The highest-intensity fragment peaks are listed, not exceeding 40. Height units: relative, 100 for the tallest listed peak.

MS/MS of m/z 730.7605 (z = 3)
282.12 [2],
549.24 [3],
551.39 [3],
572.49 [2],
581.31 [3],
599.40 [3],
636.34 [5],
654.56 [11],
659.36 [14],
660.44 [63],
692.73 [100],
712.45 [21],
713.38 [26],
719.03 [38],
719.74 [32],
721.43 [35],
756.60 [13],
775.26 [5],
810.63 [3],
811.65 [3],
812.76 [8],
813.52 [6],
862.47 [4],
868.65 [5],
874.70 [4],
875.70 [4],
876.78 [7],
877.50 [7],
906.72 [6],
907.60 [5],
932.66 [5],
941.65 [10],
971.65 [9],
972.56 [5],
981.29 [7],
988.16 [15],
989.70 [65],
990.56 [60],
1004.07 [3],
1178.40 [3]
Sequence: NPPEQLPIVLQVLLSQVHR[Label:13C(6)15N(4)]
P(correct): 98%
Runners-up: nothing close
Modified residues: a heavy SILAC label on R19
Chemical formula: C93[13C]6H166N24[15N]4O27
Theoretical neutral mass: 2189.2560 Da
Mass error: +1.7 ppm
Intensity explained: 56%
Source protein: Regulatory-associated protein of mTOR (RPTOR, Q8N122)
Residues: 428-446
Order taken from the database: E4-L6, P7-L10, Q11-V12, S15-R19
Ion assignments: 692.73 y18+++; 989.70 y17++; 660.44 y17+++; 721.43 b13++; 712.45 b13-H2O++; 756.60 y13++; 654.56 y17-H2O+++; 941.65 y16++; 971.65 b9-NH3; 636.34 y5; 932.66 y16-H2O++; 972.56 b9-NH3 isotope; 862.47 y7; 551.39 b10++

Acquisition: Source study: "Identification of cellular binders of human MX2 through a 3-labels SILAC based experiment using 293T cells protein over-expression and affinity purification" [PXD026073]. The sample is from Homo sapiens. Experimental condition: strain: 293T; material: cell lysate; extract: streptavidin affinity purification. The enzyme used for digestion was trypsin. Analysis was carried out on LTQ Orbitrap Velos. Expect fragment mass errors of up to 0.5 m/z.